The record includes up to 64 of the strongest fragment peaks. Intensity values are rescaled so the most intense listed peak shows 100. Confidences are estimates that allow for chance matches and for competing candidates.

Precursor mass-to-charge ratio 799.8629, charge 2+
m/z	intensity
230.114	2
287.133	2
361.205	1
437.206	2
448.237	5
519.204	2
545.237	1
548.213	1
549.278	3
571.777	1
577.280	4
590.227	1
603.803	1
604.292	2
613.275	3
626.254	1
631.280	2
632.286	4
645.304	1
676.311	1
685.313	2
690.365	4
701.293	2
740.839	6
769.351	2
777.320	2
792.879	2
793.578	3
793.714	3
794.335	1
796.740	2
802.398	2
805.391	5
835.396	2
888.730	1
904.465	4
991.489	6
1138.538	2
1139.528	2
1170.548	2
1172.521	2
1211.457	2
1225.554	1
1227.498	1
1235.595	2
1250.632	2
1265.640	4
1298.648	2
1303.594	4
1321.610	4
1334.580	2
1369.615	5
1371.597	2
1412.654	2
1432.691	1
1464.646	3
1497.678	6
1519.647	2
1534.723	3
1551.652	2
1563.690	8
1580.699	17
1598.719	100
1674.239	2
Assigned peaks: 230.114 (b2), 287.133 (b3), 361.205 (y3), 448.237 (y4), 577.280 (y5), 590.227 (b6-H2O), 613.275 (y11^2), 676.311 (y13-H2O^2), 685.313 (y13^2), 690.365 (y6), 740.839 (y14-NH3^2), 777.320 (b8-NH3), 794.335 (b8), 805.391 (y7), 904.465 (y8), 991.489 (y9), 1138.538 (y10), 1225.554 (y11), 1369.615 (y13), 1497.678 (y14), 1598.719 (prec)
Best hit: TQGSSM[Oxidation]SVDLESDVK
Reliability: near certain, 99%
Not ruled out: none in contention
Modified residues: oxidation on M6 | Theoretical neutral mass: 1597.7141 Da | Precursor mass error: -1.8 ppm | Explained intensity: 60% | Bond coverage: 12 of 14 | Protein match: DNA topoisomerase 2-alpha (Top2a, Q8CCE5) | Position in protein: 868-882 | Protein's organism: Mus musculus | Neutral mass: 1597.711 Da

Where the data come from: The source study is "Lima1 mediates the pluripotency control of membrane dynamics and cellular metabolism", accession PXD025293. Species of origin: Mus musculus. Proximity-biotinylated lysates (1 mg) digested with LysC/trypsin; biotinylated peptides enriched with anti-biotin antibody beads; C18 Stage tips; nanoElute C18 90 min gradient; timsTOF Pro positive mode PASEF. Sample conditions: treatment: proximity-dependent biotinylation of Lima1 interactors; extract: anti-biotin antibody enrichment of biotinylated peptides. Protease used: trypsin. Instrument used: timsTOF Pro. Peaks come from MaxQuant's processed lists, in which most multiply charged fragments are given as 1+.